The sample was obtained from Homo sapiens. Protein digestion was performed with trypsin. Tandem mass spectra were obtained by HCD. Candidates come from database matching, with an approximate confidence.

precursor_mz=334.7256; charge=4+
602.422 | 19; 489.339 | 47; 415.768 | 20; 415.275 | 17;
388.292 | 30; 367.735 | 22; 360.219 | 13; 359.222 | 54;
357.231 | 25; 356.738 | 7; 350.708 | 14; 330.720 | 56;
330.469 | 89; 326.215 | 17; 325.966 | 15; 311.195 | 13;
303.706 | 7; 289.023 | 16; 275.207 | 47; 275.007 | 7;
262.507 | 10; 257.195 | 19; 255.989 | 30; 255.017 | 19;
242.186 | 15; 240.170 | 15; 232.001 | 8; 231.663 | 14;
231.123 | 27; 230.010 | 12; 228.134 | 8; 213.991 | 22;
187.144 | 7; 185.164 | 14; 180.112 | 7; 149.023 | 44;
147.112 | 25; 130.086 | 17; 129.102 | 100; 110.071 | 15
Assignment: KKHLVQITIKK
Certainty: 0.99
Other possibilities: none
Molecular formula: C62H114N18O14 | Theoretical neutral mass: 1334.8762 Da | Error: -2.2 ppm | Bond coverage: 8 of 10 | Protein: Translation initiation factor IF-3, mitochondrial (MTIF3, Q9H2K0) | Protein positions: 185-195 | Species: Homo sapiens
Fragment matches:
129.102	b2++
330.469	p-NH3++++
330.720	p-NH3++++ isotope
359.222	b6-NH3++
275.207	y2+
489.339	y4+
388.292	y3+
357.231	y6-NH3++
147.112	y1+
367.735	b6++
415.768	b7-NH3++
257.195	b2+
602.422	y5+
415.275	y7++
130.086	y1-NH3+
240.170	b2-NH3+
110.071	imm H
242.186	int. IK
228.134	int. VQ
356.738	y6-H2O++
303.706	b5++